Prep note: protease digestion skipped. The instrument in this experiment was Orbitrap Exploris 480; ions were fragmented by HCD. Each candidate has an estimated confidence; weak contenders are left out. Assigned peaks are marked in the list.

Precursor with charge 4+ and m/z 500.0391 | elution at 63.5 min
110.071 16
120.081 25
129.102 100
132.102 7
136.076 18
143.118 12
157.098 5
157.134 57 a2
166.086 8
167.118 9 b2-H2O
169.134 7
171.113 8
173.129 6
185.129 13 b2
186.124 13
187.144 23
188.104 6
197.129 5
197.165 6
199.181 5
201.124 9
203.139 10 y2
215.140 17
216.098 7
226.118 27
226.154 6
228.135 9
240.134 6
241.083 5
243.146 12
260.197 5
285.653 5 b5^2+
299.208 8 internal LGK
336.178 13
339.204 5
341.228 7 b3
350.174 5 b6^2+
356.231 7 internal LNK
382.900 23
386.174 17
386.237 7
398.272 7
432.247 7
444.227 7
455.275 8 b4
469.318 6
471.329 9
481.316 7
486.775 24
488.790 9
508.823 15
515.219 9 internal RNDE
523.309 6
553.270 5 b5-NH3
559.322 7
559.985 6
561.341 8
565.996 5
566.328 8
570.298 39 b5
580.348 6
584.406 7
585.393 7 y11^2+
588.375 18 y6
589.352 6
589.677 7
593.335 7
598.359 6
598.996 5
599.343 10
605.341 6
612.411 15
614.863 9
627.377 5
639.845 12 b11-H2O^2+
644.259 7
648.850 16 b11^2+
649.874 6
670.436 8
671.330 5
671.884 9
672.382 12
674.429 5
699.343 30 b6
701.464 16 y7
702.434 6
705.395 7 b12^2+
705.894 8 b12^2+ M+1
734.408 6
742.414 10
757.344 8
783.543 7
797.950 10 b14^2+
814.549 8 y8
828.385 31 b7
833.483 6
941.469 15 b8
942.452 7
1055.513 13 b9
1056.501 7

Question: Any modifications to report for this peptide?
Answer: No, none.

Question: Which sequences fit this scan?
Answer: AIRNDEELNKLLGKVTIA
Estimated confidence: 99%
Other candidates: nothing close

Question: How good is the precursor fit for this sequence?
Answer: From the calculated m/z, 500.0402, an error of -2.2 ppm follows.

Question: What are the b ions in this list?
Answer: b2, b3, b4, b5, b6, b7, b8, b9, b11, b12 and b14.

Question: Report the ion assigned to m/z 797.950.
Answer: m/z 797.950 is b14^2+: the first 14 residues (AIRNDEELNKLLGK), charge 2+.

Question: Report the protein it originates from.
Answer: Histone H2A type 1-D (H2AC7, P20671, Homo sapiens), residues 87 to 104 (shared; other genes: 6).